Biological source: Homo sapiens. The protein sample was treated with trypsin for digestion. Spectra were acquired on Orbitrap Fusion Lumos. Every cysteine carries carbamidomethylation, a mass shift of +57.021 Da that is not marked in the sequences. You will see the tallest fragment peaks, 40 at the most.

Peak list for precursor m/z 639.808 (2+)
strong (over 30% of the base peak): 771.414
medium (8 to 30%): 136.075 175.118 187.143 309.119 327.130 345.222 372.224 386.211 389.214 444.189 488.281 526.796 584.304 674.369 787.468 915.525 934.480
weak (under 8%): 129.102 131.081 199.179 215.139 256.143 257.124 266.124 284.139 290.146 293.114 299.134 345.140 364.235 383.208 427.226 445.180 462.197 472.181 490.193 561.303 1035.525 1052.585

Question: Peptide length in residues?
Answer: Number of residues: 11.

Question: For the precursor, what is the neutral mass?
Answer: The m/z less the proton mass (1.00728), all multiplied by 2, is 1277.601 Da.

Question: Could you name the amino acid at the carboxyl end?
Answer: Arginine (R).

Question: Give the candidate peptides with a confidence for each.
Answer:
1. EGGTYPWVVDR (99%)

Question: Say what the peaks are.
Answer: y1 +R (175.118), y2 +D (290.146), y3 +V (389.214), y4 +V (488.281), y5 +W (674.369), y6 +P (771.414), y6(2+) (386.211), y7 +Y (934.480), y8 +T (1035.525), b4 (345.140), b4-18 (327.130), b5-18 (490.193), internal-PW-28 (256.143), internal-PW (284.139), internal-PWV (383.208), Imm-Y (136.075)

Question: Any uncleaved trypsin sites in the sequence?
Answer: No missed cleavages.

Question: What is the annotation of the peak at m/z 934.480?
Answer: Peak m/z 934.480 -> y7: the last 7 residues (YPWVVDR), charge 1+.

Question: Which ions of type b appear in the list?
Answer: b4.